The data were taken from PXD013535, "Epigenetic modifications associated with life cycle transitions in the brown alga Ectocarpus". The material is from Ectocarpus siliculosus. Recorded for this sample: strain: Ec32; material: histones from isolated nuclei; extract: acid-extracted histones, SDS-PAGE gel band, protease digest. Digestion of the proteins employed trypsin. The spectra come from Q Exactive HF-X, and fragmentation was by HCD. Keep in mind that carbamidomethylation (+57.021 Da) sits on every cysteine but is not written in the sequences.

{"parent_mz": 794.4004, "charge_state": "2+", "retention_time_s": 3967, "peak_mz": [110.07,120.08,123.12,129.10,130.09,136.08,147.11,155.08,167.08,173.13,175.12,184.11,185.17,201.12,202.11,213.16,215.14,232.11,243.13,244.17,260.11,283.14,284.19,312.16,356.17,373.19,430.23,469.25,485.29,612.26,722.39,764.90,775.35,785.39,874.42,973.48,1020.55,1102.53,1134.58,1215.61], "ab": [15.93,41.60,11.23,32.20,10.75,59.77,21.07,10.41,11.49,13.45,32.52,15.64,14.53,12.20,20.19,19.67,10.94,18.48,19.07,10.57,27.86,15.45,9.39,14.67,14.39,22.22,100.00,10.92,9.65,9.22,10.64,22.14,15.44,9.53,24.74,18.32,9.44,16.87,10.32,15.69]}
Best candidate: QMILEVVETDPGEK
Confidence: 99%
Matched intensity: 49% | Cleavages seen: 8 of 13 | Organism: Ectocarpus siliculosus | Precursor neutral mass: 1586.786 Da
Fragment matches: y_1-H2O = 129.10, y_1-NH3 = 130.09, y_1 = 147.11, internal-PG = 155.08, internal-LE-CO = 215.14, a_2 = 232.11, internal-LE = 243.13, b_2 = 260.11, b_3-NH3 = 356.17, b_3 = 373.19, y_4 = 430.23, b_4-NH3 = 469.25, y_7 = 775.35, y_8 = 874.42, y_9 = 973.48, y_10 = 1102.53, y_11 = 1215.61